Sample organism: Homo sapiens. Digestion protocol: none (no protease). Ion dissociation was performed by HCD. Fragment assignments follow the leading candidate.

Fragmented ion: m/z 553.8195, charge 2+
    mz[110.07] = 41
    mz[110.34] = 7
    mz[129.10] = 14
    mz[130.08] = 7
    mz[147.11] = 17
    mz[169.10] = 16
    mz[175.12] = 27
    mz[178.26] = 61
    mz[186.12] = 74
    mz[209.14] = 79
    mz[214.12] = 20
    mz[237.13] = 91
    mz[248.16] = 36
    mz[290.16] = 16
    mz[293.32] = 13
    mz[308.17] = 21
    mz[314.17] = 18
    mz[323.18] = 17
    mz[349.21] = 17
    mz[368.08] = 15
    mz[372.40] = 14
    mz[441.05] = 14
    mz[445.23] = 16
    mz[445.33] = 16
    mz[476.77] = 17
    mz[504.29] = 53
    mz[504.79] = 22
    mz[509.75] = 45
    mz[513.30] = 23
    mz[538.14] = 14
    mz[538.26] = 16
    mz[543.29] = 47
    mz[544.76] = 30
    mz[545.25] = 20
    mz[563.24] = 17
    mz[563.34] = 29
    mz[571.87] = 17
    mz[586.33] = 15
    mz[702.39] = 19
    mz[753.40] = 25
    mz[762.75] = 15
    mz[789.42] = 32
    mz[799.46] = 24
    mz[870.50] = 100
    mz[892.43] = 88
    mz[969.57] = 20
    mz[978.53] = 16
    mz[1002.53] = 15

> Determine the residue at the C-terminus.
Lysine, K.

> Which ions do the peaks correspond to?
147.11 -> y1, 248.16 -> y2, 349.21 -> y3, 563.34 -> y5, 799.46 -> y7, 870.50 -> y8, 969.57 -> y9, 237.13 -> b2, 308.17 -> b3, 445.23 -> b4, 323.18 -> b6(2+), 129.10 -> y1-H2O, 130.08 -> y1-NH3, 476.77 -> y9-NH3(2+), 290.16 -> b3-H2O, 314.17 -> b6-H2O(2+), 209.14 -> a2, 110.07 -> H immonium

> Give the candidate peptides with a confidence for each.
HVAHVTITTK 0.99

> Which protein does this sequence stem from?
DNA mismatch repair protein Mlh1 (MLH1, P40692), residues 109 to 118.